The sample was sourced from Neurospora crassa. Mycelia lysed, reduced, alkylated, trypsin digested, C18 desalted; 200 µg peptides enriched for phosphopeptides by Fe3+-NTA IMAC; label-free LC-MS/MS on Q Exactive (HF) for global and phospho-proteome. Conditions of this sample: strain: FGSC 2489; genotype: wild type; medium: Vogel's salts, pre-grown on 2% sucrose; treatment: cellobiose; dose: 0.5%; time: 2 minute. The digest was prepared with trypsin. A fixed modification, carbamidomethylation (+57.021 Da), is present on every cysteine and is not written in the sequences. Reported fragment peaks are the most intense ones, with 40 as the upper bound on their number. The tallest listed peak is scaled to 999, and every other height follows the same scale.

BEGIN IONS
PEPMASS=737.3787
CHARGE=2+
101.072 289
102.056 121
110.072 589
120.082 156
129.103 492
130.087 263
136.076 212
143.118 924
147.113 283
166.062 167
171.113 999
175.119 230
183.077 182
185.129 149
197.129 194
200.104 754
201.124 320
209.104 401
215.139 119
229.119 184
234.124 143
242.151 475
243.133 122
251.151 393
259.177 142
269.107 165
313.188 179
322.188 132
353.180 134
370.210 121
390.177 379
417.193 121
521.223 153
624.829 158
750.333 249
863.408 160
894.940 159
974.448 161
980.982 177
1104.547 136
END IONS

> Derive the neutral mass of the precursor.
With 1.00728 as the proton mass, (m/z − 1.00728) × 2 = 1472.743 Da.

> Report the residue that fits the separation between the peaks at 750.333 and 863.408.
Taking the difference yields 113.075, in agreement with leucine or isoleucine (L/I), residue mass 113.084.

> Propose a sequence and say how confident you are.
AVAQLQLTQMHAY [secure, 99%]

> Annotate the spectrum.
- y3, 390.177
- y4, 521.223
- y6, 750.333
- y7, 863.408
- y9, 1104.547
- b2, 171.113
- b3, 242.151
- b4, 370.210
- y8-NH3, 974.448
- b4-NH3, 353.180
- a2, 143.118
- int(LT-H2O), 197.129
- int(AQ), 200.104
- int(HA), 209.104
- int(LT), 215.139
- int(MH), 269.107
- int(AQL), 313.188
- Imm-Q, 101.072
- Imm-H, 110.072
- Imm-Y, 136.076

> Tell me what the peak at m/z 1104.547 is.
m/z 1104.547 is identified as y9, representing the last 9 residues (LQLTQMHAY), charge 1+.

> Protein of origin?
Small ribosomal subunit protein uS14m (mrp2, Q7SF85), residues 54 to 66.